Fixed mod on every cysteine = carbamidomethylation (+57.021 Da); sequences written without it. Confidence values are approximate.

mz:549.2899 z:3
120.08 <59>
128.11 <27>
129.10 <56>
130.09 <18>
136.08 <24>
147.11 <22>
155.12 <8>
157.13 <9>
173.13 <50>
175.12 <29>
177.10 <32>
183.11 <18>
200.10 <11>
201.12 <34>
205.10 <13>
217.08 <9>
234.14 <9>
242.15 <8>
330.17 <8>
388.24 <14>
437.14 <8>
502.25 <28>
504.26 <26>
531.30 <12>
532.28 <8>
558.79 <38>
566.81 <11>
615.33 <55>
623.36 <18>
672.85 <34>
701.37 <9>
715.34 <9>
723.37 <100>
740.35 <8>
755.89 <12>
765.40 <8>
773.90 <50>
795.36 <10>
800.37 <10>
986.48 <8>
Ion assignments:
173.13	a2
175.12	y1
183.11	b2-H2O
201.12	b2
217.08	internal-TD
330.17	internal-TDI
388.24	y3
502.25	y9 2+
558.79	y10 2+
615.33	y11 2+
672.85	y12 2+
723.37	y13 2+
773.90	y14 2+
800.37	y7-NH3
Candidate: VTTDIISVANEDGRR, almost certain
Chemical formula: C67H116N22O26
Precursor error: +2.9 ppm
Share of listed intensity explained: 52%

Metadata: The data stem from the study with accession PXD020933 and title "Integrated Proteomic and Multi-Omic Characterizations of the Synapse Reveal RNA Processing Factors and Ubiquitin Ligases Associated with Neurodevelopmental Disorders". The study's record names Homo sapiens and Mus musculus. Experimental condition: strain: hiPSC-derived induced neurons; material: induced neurons; time: 3 weeks; extract: postsynaptic density fraction. Cleavage enzyme: trypsin. Note that the data were acquired on Q Exactive with HCD fragmentation.